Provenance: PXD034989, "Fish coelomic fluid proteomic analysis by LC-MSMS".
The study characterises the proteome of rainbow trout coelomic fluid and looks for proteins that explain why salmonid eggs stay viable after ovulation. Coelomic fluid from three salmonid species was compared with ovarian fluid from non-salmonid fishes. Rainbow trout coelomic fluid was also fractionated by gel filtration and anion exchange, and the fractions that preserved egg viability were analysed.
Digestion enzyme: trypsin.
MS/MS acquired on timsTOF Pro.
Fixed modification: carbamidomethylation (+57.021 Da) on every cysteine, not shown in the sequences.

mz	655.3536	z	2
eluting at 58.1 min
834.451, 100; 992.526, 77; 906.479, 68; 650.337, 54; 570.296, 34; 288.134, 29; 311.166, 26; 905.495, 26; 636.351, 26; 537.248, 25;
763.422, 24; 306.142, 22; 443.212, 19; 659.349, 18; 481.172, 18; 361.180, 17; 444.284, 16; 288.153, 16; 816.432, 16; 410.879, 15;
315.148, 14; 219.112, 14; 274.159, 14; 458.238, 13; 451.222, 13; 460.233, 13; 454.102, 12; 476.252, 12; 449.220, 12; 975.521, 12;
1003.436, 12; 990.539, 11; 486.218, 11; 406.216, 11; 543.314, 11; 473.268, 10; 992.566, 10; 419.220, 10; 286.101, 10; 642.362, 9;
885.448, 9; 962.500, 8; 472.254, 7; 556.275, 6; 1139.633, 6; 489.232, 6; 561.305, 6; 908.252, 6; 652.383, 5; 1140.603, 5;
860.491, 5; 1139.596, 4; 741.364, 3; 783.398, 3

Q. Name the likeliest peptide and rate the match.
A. VAFSAALLSSESK
How sure: high, 99%
Runners-up: none close

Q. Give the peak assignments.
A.
219.112,internal AF
288.153,internal LSS
458.238,b5-18
476.252,b5
537.248,y5
570.296,y11^2
642.362,b7-18
650.337,y6
763.422,y7
834.451,y8
860.491,b9
905.495,y9
992.526,y10
1139.596,y11
1140.603,y11+i